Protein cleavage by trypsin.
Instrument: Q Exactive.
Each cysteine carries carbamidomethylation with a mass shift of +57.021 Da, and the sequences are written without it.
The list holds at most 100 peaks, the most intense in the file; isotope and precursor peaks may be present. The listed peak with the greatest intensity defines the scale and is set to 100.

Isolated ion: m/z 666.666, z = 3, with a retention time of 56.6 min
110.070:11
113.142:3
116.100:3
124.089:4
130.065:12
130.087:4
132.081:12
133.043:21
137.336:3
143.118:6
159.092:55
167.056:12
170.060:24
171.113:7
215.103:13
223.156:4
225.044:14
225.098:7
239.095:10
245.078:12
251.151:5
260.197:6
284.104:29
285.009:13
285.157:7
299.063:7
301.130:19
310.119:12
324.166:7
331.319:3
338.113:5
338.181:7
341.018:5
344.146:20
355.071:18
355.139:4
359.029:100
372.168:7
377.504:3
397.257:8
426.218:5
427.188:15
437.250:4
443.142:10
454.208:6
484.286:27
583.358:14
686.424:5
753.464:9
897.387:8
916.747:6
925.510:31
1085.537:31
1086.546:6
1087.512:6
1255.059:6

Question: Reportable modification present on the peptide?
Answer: No.

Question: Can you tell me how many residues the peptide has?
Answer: A total of 18 residues.

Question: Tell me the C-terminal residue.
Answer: K (lysine).

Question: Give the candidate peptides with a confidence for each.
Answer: WNAVVDEVCGDGLVSHLK (firm)

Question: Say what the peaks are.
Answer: 159.092 [imm W] | 1085.537 [y10] | 925.510 [y9] | 284.104 [b2-NH3] | 484.286 [y4] | 133.043 [imm C(cam)] | 344.146 [internal VDE] | 301.130 [b2] | 583.358 [y5] | 110.070 [imm H] | 753.464 [y7] | 397.257 [y3] | 372.168 [b3] | 338.181 [internal SHL] | 285.157 [internal NAV] | 324.166 [internal VSH] | 260.197 [y2] | 454.208 [b4-NH3] | 1086.546 [y10 M+1] | 355.139 [b3-NH3] | 437.250 [internal LVSH] | 130.087 [y1-NH3]

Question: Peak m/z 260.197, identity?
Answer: At m/z 260.197 the ion is y2, which denotes the last 2 residues (LK), charge 1+.

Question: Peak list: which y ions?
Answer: y2, y3, y4, y5, y7, y9 and y10.

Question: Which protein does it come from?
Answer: Thioredoxin reductase (HMPREF9195_02121, A0AA87TE86, Treponema medium), residues 202 to 219.